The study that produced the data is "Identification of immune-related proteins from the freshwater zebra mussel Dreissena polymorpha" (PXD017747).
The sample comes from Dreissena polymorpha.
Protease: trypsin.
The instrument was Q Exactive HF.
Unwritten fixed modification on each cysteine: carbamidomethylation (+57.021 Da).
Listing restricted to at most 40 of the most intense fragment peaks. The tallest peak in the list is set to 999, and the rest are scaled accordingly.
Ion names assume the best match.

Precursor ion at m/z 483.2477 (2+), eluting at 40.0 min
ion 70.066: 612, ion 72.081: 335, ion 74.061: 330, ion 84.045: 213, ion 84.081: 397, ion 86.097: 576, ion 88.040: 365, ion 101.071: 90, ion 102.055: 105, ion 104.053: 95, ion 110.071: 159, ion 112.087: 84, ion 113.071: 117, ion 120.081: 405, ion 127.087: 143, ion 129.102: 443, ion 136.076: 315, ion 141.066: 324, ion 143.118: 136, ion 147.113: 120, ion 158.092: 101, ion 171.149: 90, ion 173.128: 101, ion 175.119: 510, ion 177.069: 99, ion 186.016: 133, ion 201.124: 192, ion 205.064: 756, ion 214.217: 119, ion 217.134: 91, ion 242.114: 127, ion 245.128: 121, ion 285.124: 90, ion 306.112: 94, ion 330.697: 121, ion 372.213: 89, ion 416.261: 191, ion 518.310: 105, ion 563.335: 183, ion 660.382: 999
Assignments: 70.066 immonium P, 74.061 immonium T, 84.045 immonium Q-NH3, 86.097 immonium L/I, 101.071 immonium Q, 104.053 immonium M, 112.087 immonium R-NH3, 120.081 immonium F, 141.066 b2-CH4SO, 158.092 y1-NH3, 175.119 y1, 177.069 a2, 205.064 b2, 217.134 internal PF-CO, 242.114 b3-CH4SO, 245.128 internal PF, 306.112 b3, 330.697 y5++, 372.213 y6-H2O++, 416.261 y3, 563.335 y4, 660.382 y5
Assignment: M(ox)GTPFLQR
Confidence: 99%
Modifications: oxidation on M1 | Elemental formula: C42H68N12O12S | Share of listed intensity explained: 64% | Bond coverage: 5 of 7 | From protein: dynamin GTPase (DPMN_149681, A0A9D4J4X5) | Observed mass: 964.481 Da